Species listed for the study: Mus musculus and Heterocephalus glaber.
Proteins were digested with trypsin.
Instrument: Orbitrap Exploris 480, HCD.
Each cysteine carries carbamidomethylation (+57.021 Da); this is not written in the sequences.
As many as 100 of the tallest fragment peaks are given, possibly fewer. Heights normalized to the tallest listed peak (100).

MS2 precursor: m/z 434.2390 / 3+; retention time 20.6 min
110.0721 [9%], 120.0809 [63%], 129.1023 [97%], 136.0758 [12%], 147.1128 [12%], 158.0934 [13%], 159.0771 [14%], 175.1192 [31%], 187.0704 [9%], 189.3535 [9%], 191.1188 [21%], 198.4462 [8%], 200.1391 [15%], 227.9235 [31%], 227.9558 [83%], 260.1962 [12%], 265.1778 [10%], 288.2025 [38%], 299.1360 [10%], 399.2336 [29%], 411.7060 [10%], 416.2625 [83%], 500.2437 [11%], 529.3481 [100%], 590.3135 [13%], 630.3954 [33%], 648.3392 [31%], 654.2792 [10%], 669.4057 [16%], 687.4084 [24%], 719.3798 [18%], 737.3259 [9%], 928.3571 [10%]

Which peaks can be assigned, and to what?
  529.3481 y4
  416.2625 y3
  288.2025 y2
  630.3954 y5
  175.1192 y1
  399.2336 y3-NH3
  687.4084 y6
  669.4057 y6-H2O
  200.1391 b2
  159.0771 int. GT
  158.0934 y1-NH3
  500.2437 b5
  299.1360 b6-NH3(2+)
  265.1778 y4(2+)
  654.2792 b7-NH3
  187.0704 int. DA

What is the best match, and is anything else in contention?
AKDANNGTLQLR
Conf.: 98%